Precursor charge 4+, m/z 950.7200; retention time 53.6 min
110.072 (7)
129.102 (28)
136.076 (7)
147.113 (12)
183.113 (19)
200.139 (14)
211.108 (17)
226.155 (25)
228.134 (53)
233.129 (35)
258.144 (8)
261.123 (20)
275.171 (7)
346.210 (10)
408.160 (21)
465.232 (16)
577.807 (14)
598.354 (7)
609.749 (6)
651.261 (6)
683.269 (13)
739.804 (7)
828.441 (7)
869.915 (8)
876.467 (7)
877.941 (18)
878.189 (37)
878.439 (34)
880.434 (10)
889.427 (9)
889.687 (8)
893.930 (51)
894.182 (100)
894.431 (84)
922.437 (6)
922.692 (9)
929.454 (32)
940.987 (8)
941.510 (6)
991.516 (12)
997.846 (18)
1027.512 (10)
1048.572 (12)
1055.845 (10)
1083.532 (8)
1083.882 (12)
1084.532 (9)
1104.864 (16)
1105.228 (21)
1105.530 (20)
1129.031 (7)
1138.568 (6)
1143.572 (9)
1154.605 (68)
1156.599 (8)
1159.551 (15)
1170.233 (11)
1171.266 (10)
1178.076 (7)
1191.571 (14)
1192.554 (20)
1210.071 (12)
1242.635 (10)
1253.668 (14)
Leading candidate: INPYM(+15.99)SSPC(+57.02)HIEM(+15.99)ILTEKEQIVPKPEEEVAQK
Conf.: strong
Modifications: oxidation on M5, carbamidomethylation on C9 and oxidation on M13; Elemental formula: C165H267N41O55S3; Theoretical neutral mass: 3798.8518 Da; Precursor mass error: -0.2 ppm; Share of listed intensity explained: 58%; Bond coverage: 14 of 31; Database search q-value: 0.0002; Neutral mass: 3798.851 Da
Peak identities: y1 (147.113), y2 (275.171), y3 (346.210), y8 (929.454), y8++ (465.232), y10 (1154.605), y10++ (577.807), y11 (1253.668), y15++ (876.467), y16++ (940.987), y17++ (991.516), y21++ (1242.635), y25+++ (997.846), y27+++ (1055.845), y28+++ (1104.864), y30+++ (1191.571), y30++++ (893.930), b2 (228.134), y1-H2O (129.102), y2-NH3 (258.144), b2-NH3 (211.108), a2 (200.139), PYM(+15.99) internal (408.160), immonium H (110.072), immonium Y (136.076), y30++++ 13C (894.182), y30++++ 13C2 (894.431)

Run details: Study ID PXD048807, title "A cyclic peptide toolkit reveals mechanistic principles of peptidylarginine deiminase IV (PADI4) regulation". The sample is from Mus musculus. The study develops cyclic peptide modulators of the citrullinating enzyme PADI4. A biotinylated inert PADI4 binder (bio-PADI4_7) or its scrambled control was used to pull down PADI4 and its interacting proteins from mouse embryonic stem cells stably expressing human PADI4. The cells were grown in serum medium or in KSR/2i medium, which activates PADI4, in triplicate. Sample conditions: strain: E14 mouse embryonic stem cells; material: cell lysate; genotype: stable expression of human PADI4; extract: cyclic peptide pull-down. Enzyme: trypsin. MS instrument: Q Exactive | fragmentation: HCD.